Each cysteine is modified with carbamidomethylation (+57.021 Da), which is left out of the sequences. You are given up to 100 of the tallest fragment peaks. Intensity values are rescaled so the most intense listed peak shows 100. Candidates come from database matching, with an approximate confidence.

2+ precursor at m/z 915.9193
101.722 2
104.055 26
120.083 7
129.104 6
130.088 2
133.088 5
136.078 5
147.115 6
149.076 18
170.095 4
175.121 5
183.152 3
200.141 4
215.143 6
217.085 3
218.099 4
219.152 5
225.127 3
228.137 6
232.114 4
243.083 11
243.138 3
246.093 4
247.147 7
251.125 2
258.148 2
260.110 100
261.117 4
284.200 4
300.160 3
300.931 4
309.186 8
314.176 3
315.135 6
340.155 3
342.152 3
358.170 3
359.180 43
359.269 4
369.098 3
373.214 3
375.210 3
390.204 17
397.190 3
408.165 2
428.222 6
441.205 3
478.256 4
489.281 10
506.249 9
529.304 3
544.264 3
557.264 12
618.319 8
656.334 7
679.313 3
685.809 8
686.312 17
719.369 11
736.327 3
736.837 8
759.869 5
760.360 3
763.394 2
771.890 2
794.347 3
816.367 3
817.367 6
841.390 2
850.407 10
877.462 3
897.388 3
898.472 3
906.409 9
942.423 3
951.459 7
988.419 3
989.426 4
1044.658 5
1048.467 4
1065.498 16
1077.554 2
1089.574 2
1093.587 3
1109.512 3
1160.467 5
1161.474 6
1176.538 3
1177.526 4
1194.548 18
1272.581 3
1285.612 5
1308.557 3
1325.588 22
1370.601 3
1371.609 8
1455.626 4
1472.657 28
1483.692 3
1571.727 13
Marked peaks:
147.115  y1+
390.204  y3+
618.319  y5+
719.369  y6+
850.407  y7+
951.459  y8+
1065.498  y9+
1194.548  y10+
1325.588  y11+
1472.657  y12+
736.837  y12++
1571.727  y13+
260.110  b2+
359.180  b3+
506.249  b4+
129.104  y1-H2O+
130.088  y1-NH3+
258.148  y2-H2O+
1048.467  y9-NH3+
1176.538  y10-H2O+
1177.526  y10-NH3+
1308.557  y11-NH3+
1455.626  y12-NH3+
841.390  y14-H2O++
243.083  b2-NH3+
342.152  b3-NH3+
232.114  a2+
478.256  a4+
200.141  internal QV-CO
219.152  internal VF-CO
228.137  internal QV
247.147  internal VF
375.210  internal QVF
408.165  internal FME
104.055  immonium M
120.083  immonium F
Peptide: MQVFMENTMTEVNEK
Posterior probability: 0.99
Lower-ranked matches: none close
Elemental formula: C76H123N19O27S3; Theoretical neutral mass: 1829.7998 Da; Error: +13.2 ppm; Share of listed intensity explained: 60%; Bond coverage: 11 of 14; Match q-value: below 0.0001

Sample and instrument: Recorded for this sample: material: bacterial cells; medium: meat simulation medium; time: exponential growth phase. The protease used was trypsin. The fragmentation method was HCD, and the measurements were made on Q Exactive HF-X.